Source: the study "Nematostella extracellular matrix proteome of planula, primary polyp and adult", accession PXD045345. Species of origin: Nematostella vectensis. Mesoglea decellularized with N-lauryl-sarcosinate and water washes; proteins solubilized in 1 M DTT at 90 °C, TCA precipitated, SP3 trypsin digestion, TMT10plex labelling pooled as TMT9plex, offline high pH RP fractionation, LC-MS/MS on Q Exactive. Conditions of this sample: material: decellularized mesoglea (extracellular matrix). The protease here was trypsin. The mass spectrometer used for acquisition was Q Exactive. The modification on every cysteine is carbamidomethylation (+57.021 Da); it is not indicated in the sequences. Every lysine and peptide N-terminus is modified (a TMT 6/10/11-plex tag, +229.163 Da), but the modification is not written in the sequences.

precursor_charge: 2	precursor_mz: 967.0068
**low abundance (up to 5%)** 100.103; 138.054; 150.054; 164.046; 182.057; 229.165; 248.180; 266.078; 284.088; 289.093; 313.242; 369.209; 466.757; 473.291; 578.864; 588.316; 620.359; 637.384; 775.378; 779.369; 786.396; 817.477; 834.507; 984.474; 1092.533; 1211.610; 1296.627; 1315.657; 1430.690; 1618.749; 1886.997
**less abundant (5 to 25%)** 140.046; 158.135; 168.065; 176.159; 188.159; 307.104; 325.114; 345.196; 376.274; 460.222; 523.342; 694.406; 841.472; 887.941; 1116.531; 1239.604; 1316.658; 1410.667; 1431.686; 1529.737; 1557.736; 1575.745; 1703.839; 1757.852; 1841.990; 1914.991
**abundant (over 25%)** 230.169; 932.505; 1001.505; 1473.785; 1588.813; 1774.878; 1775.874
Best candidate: DDKDCFGNFK
Certainty: 99%
Mods: only the fixed ones; Molecular formula: C77[13C]12H136N17[15N]3O25S; Share of listed intensity explained: 50%; Species: Nematostella vectensis; Neutral mass: 1931.999 Da; Order taken from the database: none
Peak annotations:
230.169 intact tag
345.196 b1
376.274 y1
460.222 b2
523.342 y2
588.316 internal-DKD
620.359 y3-NH3
637.384 y3
694.406 y4
779.369 b9²⁺
786.396 y9-NH3²⁺
817.477 b3
841.472 y5
932.505 b4
984.474 y6-NH3
1001.505 y6
1092.533 b5
1116.531 y7
1211.610 a6
1239.604 b6
1296.627 b7
1410.667 b8
1473.785 y8
1529.737 a9
1557.736 b9
1588.813 y9